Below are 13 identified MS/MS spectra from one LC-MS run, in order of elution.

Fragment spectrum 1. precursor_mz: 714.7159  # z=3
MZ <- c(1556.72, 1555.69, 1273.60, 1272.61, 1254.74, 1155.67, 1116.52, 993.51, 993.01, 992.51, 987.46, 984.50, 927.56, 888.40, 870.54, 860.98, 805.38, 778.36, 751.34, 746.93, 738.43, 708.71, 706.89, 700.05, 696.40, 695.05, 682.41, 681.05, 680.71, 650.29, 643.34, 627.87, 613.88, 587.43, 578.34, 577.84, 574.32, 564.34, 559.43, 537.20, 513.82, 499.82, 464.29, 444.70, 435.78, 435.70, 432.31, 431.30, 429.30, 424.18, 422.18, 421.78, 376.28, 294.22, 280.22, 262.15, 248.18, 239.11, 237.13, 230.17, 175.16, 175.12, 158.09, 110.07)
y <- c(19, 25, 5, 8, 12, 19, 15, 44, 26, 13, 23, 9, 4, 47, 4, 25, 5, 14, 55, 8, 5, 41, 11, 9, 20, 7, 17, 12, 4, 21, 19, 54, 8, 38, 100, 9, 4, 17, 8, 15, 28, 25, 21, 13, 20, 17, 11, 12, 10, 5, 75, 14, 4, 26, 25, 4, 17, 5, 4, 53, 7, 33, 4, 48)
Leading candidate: [+229.1629]-K[+229.1629]PGEGVEVHTIDC[+57.0215]SR
ID confidence: near certain, 99%
Explained peaks:
110.07  imm. H
158.09  y_1-NH3
175.12  y_1
230.17  whole tag
237.13  internal-VH
239.11  internal-HT
262.15  y_2
294.22  b_1^2
422.18  y_3
435.70  y_7-H2O^2
435.78  b_4^2
444.70  y_7^2
464.29  b_5^2
513.82  b_6^2
537.20  y_4
559.43  a_1
578.34  b_7^2
587.43  b_1
627.87  b_8^2
650.29  y_5
696.40  b_9^2
708.71  precursor-H2O^3
746.93  b_10^2
751.34  y_6
778.36  y_14^2
860.98  b_12^2
870.54  b_4
888.40  y_7
927.56  b_5
987.46  y_8
1116.52  y_9
1155.67  b_7
1254.74  b_8
1272.61  y_11

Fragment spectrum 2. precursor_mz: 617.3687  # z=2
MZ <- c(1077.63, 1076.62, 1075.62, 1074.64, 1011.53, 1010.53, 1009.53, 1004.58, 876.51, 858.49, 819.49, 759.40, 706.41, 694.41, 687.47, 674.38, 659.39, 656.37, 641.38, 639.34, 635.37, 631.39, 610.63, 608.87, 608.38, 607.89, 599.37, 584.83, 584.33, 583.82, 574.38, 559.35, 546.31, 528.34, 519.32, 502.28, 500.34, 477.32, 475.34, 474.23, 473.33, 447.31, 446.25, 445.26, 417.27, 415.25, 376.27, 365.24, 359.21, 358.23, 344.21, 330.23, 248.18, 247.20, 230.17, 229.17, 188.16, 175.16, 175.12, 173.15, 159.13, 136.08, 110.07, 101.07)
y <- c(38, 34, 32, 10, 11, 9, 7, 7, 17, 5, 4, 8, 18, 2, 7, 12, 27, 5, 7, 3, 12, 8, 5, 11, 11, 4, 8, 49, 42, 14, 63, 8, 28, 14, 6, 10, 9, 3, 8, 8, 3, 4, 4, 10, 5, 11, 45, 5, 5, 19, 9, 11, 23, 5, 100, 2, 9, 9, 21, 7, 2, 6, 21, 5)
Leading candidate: [+229.1629]-QGIAC[+57.0215]VK[+229.1629]
ID confidence: very likely, 90%
Explained peaks:
101.07  imm. Q
230.17  whole tag
330.23  a_1
358.23  b_1
376.27  y_1
415.25  b_2
475.34  y_2
500.34  a_3
528.34  b_3
599.37  b_4
608.38  precursor-H2O^2
608.87  precursor-NH3^2
635.37  y_3
706.41  y_4
759.40  b_5
819.49  y_5
876.51  y_6

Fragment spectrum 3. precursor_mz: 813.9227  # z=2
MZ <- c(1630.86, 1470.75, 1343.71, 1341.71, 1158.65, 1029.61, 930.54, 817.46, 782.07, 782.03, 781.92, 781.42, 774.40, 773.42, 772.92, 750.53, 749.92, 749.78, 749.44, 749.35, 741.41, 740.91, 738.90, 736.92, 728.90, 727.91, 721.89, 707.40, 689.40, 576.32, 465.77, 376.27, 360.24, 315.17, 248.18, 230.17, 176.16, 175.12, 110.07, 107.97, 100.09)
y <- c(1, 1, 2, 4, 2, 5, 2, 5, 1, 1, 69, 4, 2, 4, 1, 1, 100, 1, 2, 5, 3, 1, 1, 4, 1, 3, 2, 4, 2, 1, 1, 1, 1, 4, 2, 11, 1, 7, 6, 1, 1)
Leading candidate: [+229.1629]-GTTSLQIVEM[+15.9949]M[+15.9949]R
ID confidence: very likely, 90%
Explained peaks:
175.12  y_1
230.17  whole tag
360.24  a_2
576.32  b_4
689.40  b_5
781.92  precursor-CH4SO^2
817.46  b_6
930.54  b_7
1029.61  b_8
1158.65  b_9

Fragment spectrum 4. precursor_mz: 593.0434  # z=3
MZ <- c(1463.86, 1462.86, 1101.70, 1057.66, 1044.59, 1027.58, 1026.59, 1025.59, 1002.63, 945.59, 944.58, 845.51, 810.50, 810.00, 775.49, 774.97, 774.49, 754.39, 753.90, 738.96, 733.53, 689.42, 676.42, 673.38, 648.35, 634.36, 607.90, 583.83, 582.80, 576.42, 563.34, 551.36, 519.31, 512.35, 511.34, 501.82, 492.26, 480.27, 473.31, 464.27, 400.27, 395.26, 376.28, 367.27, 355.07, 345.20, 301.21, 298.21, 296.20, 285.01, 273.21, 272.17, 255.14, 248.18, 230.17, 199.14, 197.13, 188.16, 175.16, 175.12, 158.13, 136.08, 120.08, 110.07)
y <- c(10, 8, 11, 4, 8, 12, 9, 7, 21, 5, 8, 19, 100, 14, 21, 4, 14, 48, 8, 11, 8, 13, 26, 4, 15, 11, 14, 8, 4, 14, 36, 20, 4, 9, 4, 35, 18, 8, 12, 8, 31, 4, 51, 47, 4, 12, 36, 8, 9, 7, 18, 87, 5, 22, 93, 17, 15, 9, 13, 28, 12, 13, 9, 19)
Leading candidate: [+229.1629]-AVYIVGPDK[+229.1629]K[+229.1629]
ID confidence: near certain, 99%
Explained peaks:
136.08  imm. Y
230.17  whole tag
273.21  a_1
301.21  b_1
367.27  y_2^2
376.28  y_1
400.27  b_2
473.31  y_4^2
501.82  y_5^2
551.36  y_6^2
563.34  b_3
607.90  y_7^2
676.42  b_4
689.42  y_8^2
733.53  y_2
738.96  y_9^2
775.49  b_5
1002.63  y_5
1026.59  b_8-H2O
1027.58  b_8-H2O M+1
1044.59  b_8
1101.70  y_6

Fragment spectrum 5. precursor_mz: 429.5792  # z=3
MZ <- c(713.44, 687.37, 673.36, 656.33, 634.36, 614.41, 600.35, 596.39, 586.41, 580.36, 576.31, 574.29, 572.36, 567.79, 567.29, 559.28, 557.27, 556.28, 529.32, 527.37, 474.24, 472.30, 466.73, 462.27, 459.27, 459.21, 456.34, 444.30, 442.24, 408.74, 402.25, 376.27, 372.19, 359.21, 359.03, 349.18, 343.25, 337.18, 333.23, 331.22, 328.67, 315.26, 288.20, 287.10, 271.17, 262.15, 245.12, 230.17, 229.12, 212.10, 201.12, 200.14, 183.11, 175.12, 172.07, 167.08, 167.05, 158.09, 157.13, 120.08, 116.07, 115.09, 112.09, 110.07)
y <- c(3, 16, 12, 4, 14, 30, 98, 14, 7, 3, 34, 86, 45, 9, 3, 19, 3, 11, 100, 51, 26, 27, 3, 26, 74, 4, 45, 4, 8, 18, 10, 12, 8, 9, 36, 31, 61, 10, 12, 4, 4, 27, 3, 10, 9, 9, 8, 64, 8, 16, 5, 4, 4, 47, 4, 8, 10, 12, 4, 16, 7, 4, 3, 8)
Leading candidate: [+229.1629]-IEGALDGNIR
ID confidence: near certain, 99%
Explained peaks:
112.09  imm. R-NH3
158.09  y_1-NH3
172.07  internal-GN
175.12  y_1
201.12  internal-LD-CO
229.12  internal-LD
230.17  whole tag
271.17  y_2-NH3
287.10  internal-DGN
288.20  y_2
315.26  a_1
343.25  b_1
402.25  y_3
442.24  y_4-NH3
444.30  a_2
459.27  y_4
472.30  b_2
529.32  b_3
556.28  y_5-H2O
557.27  y_5-NH3
572.36  a_4
574.29  y_5
600.35  b_4
687.37  y_6
713.44  b_5

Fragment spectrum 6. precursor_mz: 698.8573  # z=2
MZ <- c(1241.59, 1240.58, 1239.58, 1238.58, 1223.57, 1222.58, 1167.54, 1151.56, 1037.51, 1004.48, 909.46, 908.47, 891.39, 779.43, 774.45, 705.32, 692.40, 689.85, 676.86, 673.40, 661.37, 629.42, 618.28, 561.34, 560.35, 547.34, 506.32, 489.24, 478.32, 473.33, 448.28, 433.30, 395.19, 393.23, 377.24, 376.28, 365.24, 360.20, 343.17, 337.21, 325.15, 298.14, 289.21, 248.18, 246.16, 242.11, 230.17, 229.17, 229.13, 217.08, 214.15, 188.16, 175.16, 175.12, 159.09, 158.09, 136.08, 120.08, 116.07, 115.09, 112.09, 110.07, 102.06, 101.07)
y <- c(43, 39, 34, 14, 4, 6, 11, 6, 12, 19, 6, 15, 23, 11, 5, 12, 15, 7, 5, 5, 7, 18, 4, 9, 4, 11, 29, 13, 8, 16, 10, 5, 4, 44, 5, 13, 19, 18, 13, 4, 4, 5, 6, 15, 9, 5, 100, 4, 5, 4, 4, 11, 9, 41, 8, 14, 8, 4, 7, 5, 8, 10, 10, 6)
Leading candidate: [+229.1629]-YIWSEENAR
ID confidence: near certain, 99%
Explained peaks:
102.06  imm. E
112.09  imm. R-NH3
136.08  imm. Y
158.09  y_1-NH3
159.09  imm. W
175.12  y_1
217.08  internal-SE
229.13  y_2-NH3
230.17  whole tag
246.16  y_2
343.17  y_3-NH3
360.20  y_3
365.24  a_1
393.23  b_1
478.32  a_2
489.24  y_4
506.32  b_2
618.28  y_5
689.85  precursor-H2O^2
692.40  b_3
705.32  y_6
779.43  b_4
891.39  y_7
908.47  b_5
1004.48  y_8
1037.51  b_6
1151.56  b_7

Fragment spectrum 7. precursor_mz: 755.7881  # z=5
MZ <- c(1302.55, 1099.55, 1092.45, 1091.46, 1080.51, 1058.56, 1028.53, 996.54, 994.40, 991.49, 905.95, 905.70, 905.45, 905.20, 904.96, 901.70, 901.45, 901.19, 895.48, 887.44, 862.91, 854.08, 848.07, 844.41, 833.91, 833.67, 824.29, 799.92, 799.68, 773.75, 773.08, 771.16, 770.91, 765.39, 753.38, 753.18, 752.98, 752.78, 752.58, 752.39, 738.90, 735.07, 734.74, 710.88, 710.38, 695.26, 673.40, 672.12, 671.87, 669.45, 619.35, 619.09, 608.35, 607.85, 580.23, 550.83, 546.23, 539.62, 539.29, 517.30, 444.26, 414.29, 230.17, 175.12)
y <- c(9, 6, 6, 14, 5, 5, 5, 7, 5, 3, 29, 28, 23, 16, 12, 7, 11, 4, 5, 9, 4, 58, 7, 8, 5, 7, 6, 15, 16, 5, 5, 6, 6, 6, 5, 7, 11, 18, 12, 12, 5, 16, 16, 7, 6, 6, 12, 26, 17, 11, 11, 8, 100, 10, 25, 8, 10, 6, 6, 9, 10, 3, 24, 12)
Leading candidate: [+229.1629]-VDK[+229.1629]GLEDERDGAQLMK[+229.1629]PNPGLEDMC[+57.0215]NR
ID confidence: very likely, 90%
Explained peaks:
175.12  y_1
230.17  whole tag
444.26  b_2
539.29  b_10^3
539.62  b_10^3 M+1
546.23  y_9^2
550.83  b_6^2
580.23  y_4
608.35  b_7^2
695.26  y_5
752.39  precursor-NH3^5
799.92  b_10-NH3^2
824.29  y_6
854.08  y_20^3
895.48  b_18^3
994.40  y_8
1058.56  b_15^2
1080.51  y_17^2
1091.46  y_9
1302.55  y_11

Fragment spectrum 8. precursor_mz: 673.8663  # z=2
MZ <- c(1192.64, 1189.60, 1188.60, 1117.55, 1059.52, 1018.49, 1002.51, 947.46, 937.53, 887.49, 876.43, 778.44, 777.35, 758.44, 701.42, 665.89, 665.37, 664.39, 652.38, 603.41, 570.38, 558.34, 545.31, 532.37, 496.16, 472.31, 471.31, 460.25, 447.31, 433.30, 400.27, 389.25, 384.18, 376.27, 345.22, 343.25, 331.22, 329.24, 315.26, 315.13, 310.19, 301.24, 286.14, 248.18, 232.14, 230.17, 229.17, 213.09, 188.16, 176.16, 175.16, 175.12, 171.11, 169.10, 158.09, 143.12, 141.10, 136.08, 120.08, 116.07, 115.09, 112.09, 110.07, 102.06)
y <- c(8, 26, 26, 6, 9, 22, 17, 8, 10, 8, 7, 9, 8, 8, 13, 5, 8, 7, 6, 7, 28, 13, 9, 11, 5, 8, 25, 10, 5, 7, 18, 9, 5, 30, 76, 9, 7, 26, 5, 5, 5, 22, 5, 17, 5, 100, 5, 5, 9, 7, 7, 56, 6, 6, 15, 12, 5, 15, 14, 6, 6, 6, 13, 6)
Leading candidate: [+229.1629]-VAAVMGEDGLR
ID confidence: near certain, 99%
Explained peaks:
102.06  imm. E
112.09  imm. R-NH3
143.12  internal-AV-CO
158.09  y_1-NH3
171.11  internal-AV
175.12  y_1
230.17  whole tag
286.14  internal-DGL
301.24  a_1
329.24  b_1
345.22  y_3
400.27  b_2
460.25  y_4
471.31  b_3
570.38  b_4
701.42  b_5
758.44  b_6
777.35  y_7
876.43  y_8
887.49  b_7
947.46  y_9
1002.51  b_8
1018.49  y_10
1059.52  b_9

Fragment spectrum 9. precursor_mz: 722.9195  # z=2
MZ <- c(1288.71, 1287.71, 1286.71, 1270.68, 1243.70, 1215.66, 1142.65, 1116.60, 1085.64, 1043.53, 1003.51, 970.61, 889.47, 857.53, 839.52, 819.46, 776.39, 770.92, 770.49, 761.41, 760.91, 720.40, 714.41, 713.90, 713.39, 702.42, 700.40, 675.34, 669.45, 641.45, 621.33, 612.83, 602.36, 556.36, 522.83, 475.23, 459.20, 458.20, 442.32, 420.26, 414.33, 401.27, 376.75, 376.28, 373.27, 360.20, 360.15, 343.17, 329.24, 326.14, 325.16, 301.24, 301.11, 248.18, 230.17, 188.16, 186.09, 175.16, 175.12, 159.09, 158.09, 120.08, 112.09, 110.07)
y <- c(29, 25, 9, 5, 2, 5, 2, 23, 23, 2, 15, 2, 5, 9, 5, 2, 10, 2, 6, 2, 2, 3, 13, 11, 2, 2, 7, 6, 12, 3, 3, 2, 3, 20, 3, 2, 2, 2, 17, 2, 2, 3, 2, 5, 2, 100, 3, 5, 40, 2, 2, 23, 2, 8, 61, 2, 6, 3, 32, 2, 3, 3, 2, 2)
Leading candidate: [+229.1629]-VINITSIDGQR
ID confidence: near certain, 99%
Explained peaks:
112.09  imm. R-NH3
158.09  y_1-NH3
175.12  y_1
186.09  internal-GQ
230.17  whole tag
301.11  internal-DGQ
301.24  a_1
329.24  b_1
343.17  y_3-NH3
360.20  y_3
414.33  a_2
442.32  b_2
458.20  y_4-NH3
475.23  y_4
556.36  b_3
641.45  a_4
669.45  b_4
675.34  y_6
714.41  precursor-NH3^2
770.49  b_5
776.39  y_7
839.52  b_6-H2O
857.53  b_6
889.47  y_8
970.61  b_7
1003.51  y_9
1085.64  b_8
1116.60  y_10
1142.65  b_9

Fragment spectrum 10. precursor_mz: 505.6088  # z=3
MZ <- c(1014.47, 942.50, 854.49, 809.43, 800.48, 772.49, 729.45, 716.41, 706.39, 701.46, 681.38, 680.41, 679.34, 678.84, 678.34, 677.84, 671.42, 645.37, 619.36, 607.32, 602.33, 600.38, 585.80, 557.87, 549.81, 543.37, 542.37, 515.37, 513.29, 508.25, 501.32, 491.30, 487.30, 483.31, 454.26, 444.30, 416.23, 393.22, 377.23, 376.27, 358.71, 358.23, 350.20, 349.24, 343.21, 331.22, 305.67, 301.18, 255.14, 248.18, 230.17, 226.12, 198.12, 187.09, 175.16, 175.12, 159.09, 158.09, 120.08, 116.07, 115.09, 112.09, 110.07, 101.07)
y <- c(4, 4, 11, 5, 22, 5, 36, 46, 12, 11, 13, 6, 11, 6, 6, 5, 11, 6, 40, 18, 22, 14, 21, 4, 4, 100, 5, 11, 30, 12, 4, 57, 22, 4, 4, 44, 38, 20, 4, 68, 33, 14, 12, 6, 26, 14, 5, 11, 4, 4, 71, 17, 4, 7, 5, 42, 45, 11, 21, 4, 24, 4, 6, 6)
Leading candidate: [+229.1629]-ADPPAQVVDAFR
ID confidence: near certain, 99%
Explained peaks:
101.07  imm. Q
112.09  imm. R-NH3
120.08  imm. F
158.09  y_1-NH3
175.12  y_1
230.17  whole tag
393.22  y_3
416.23  b_2
508.25  y_4
513.29  b_3
607.32  y_5
681.38  b_5
706.39  y_6
809.43  b_6
Another precursor seems to contribute: [+229.1629]-TLVWAPQDK[+229.1629], charge 3, m/z 505.97; its peaks: y_1 376.27, b_2 444.30, y_2 491.30, b_3 543.37, y_3 619.36, y_4 716.41, b_4 729.45, b_5 800.48

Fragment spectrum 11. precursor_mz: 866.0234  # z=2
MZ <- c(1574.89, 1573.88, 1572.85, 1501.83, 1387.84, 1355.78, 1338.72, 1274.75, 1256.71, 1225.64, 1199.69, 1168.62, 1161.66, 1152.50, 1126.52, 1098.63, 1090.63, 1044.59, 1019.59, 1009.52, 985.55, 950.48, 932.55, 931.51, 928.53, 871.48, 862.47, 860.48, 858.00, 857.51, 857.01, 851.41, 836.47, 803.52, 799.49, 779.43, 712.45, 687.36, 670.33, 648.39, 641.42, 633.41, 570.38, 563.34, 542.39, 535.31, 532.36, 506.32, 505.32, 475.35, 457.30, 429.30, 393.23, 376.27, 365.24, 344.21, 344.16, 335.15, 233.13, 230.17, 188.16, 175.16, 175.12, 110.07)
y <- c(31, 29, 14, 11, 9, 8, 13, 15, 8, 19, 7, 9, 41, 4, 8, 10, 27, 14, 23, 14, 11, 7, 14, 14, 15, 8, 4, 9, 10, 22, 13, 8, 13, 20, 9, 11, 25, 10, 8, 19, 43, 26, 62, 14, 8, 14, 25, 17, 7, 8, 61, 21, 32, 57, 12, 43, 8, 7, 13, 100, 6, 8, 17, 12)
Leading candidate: [+229.1629]-NLIAASEGLTGVK[+229.1629]
ID confidence: near certain, 99%
Explained peaks:
230.17  whole tag
344.21  b_1
376.27  y_1
429.30  a_2
457.30  b_2
475.35  y_2
532.36  y_3
542.39  a_3
570.38  b_3
633.41  y_4
641.42  b_4
712.45  b_5
799.49  b_6
803.52  y_6
857.01  precursor-H2O^2
857.51  precursor-NH3^2
928.53  b_7
932.55  y_7
985.55  b_8
1019.59  y_8
1090.63  y_9
1098.63  b_9
1161.66  y_10
1199.69  b_10
1256.71  b_11
1274.75  y_11
1355.78  b_12
1387.84  y_12
Another precursor seems to contribute: [+229.1629]-SAFLMTEPYTASSDATNIEC[+57.0215]R, charge 3, m/z 865.07; its peaks: y_1 175.12, y_2 335.15, b_3 535.31, b_4 648.39, b_5 779.43, b_7 1009.52, y_10 1152.50

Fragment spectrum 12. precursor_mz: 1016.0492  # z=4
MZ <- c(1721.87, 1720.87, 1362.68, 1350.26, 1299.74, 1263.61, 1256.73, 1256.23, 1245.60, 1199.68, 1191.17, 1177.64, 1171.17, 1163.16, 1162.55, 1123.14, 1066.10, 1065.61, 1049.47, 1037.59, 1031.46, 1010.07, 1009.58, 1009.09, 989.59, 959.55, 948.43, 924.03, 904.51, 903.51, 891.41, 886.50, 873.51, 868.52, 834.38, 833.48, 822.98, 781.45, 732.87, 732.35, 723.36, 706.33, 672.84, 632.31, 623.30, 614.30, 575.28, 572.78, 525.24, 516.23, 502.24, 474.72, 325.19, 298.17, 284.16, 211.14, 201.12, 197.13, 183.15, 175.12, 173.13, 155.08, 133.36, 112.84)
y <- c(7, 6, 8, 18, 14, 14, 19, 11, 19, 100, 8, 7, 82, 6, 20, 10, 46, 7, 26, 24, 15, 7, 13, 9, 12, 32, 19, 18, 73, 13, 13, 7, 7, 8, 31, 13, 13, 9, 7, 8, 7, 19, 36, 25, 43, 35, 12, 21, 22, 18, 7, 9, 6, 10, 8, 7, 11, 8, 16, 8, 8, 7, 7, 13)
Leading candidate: [+229.1629]-SEEMQGGTLTVTSLGPLGGVATTPVINRPEVAIIGPNR
ID confidence: near certain, 99%
Explained peaks:
155.08  internal-GP
173.13  internal-TV-CO
175.12  y_1
183.15  internal-PL-CO
197.13  internal-PV
201.12  internal-TV
211.14  internal-PL
298.17  internal-TPV
325.19  internal-GPLG
575.28  b_3
706.33  b_4
822.98  y_15^2
834.38  b_5
873.51  y_16^2
891.41  b_6
924.03  y_17^2
948.43  b_7
959.55  y_18^2
1009.09  y_19^2
1009.58  y_19^2 M+1
1031.46  b_8-H2O
1037.59  y_20^2
1049.47  b_8
1065.61  y_10
1066.10  y_21^2
1162.55  b_9
1171.17  y_23^2
1191.17  y_24-NH3^2
1199.68  y_24^2
1245.60  b_10-H2O
1256.23  y_25^2
1256.73  y_25^2 M+1
1263.61  b_10
1299.74  y_26^2
1350.26  y_27^2
1362.68  b_11
1720.87  b_15
1721.87  b_15 M+1

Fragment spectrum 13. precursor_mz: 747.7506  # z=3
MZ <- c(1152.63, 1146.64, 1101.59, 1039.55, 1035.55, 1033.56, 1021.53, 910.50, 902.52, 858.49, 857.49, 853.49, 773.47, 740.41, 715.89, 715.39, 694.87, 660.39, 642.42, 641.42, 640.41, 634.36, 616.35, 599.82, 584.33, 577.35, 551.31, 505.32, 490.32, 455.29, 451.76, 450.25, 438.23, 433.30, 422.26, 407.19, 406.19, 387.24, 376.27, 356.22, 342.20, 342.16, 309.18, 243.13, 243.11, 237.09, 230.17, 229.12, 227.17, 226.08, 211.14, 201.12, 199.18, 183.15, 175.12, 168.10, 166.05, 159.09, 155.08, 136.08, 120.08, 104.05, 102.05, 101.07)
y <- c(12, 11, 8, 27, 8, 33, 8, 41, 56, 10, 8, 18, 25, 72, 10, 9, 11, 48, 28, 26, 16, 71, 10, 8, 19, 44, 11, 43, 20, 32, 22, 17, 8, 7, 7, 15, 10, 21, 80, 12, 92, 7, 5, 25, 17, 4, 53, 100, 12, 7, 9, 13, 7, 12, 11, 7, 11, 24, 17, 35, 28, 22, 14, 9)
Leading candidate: [+229.1629]-GYPLIEMINQIYSNK[+229.1629]
ID confidence: near certain, 99%
Explained peaks:
101.07  imm. Q
102.05  imm. E
104.05  imm. M
136.08  imm. Y
230.17  whole tag
376.27  y_1
422.26  a_2
450.25  b_2
490.32  y_2
577.35  y_3
660.39  b_4
740.41  y_4
773.47  b_5
853.49  y_5
902.52  b_6
1033.56  b_7
1146.64  b_8

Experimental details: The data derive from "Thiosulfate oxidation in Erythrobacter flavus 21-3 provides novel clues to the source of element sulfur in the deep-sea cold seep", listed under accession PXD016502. Sample organism: Qipengyuania flava. The study asks how the cold-seep bacterium Erythrobacter flavus 21-3, which lacks the Sox complex, oxidises thiosulfate and makes zero-valent sulfur. TMT proteomics compared cells grown in 2216E medium with or without 40 mM thiosulfate, harvested at 18 h and 36 h, in three biological replicates. Candidate genes were then tested with knockout mutants. Recorded for this sample: strain: 21-3; genome: CP032228; material: cells; genotype: wild type; medium: 2216E marine broth in artificial seawater. Proteolysis: trypsin. Acquired on Q Exactive Plus with HCD.